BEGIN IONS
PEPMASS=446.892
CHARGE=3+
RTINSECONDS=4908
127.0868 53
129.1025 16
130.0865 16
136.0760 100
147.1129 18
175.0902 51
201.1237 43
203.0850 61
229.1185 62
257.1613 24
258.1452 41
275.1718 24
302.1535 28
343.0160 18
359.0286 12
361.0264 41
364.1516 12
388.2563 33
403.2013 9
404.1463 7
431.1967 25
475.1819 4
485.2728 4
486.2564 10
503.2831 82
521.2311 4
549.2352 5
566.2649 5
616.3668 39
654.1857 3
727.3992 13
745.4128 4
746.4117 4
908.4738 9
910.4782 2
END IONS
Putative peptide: AMVEYEIDLQK [99%]
Modifications: none | Intensity explained: 81% | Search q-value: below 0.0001 | Source protein: Poly [ADP-ribose] polymerase 1 (PARP1, P09874) | Protein's organism: Homo sapiens | Measured neutral mass: 1337.654 Da | Order not fixed by the main ion series: A1-M2
Assigned peaks:
129.1025 → y(1)-H2O
130.0865 → y(1)-NH3
136.0760 → immonium Y
147.1129 → y(1)
175.0902 → a(2)
201.1237 → internal-VE-CO
203.0850 → b(2)
229.1185 → internal-VE
257.1613 → y(2)-H2O
258.1452 → y(2)-NH3
275.1718 → y(2)
302.1535 → b(3)
388.2563 → y(3)
403.2013 → a(4)
431.1967 → b(4)
485.2728 → y(4)-H2O
486.2564 → y(4)-NH3
503.2831 → y(4)
616.3668 → y(5)
727.3992 → y(6)-H2O
745.4128 → y(6)
908.4738 → y(7)

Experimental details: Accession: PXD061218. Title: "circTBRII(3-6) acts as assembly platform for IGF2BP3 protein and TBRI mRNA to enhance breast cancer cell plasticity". The sample under study is from Homo sapiens. Conditions of this sample: strain: MDA-MB-231; material: cell lysate; extract: RNA pull-down with biotinylated antisense probe, on-bead tryptic digest. The digesting enzyme was trypsin. Instrument: Orbitrap Exploris 480 (fragmentation by HCD).